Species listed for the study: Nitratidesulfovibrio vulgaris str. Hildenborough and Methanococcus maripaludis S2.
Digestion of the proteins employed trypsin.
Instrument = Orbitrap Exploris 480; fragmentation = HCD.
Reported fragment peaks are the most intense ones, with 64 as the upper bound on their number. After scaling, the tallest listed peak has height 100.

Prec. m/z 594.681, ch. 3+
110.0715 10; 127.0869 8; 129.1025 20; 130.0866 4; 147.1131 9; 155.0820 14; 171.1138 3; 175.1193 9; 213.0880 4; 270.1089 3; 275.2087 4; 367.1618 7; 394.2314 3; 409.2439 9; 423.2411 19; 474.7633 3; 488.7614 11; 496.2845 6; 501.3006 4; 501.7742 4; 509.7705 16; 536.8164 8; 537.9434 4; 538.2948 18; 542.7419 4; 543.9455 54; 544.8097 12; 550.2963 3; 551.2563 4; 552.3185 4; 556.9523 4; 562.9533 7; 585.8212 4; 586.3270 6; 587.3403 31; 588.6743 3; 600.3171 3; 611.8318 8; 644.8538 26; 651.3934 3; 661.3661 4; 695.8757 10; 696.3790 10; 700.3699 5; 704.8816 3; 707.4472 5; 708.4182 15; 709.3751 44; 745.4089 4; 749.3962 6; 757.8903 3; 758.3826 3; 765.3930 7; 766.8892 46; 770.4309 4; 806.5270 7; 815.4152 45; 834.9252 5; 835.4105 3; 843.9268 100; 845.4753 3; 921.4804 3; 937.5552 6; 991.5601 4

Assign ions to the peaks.
147.1131 = y1 +K | 275.2087 = y2 +K | 707.4472 = y6 | 937.5552 = y8 +MV | 651.3934 = b7 | 708.4182 = b8 +G | 845.4753 = b9 +H | 423.2411 = b9++ | 488.7614 = b10++ +M | 538.2948 = b11++ +V | 611.8318 = b12++ +F | 661.3661 = b13++ +V | 704.8816 = b14++ +S | 129.1025 = y1-H2O | 130.0866 = y1-NH3 | 127.0869 = b2-NH3++ | 175.1193 = b3-H2O++ | 695.8757 = b14-H2O++ | 745.4089 = b15-H2O++ | 588.6743 = parent-H2O+++ | 110.0715 = immonium H | 696.3790 = b14-H2O++ 13C

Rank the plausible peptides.
RLPAGGVGHMVFVSVKK - high

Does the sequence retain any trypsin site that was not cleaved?
2, namely after R1 and K16.

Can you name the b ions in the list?
b7, b8, b9, b10, b11, b12, b13 and b14.

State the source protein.
Large ribosomal subunit protein uL14 (rpl14, Q6LXE3, Methanococcus maripaludis), residues 43 to 59.

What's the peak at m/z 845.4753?
For m/z 845.4753, the assignment is b9: the first 9 residues (RLPAGGVGH), charge 1+.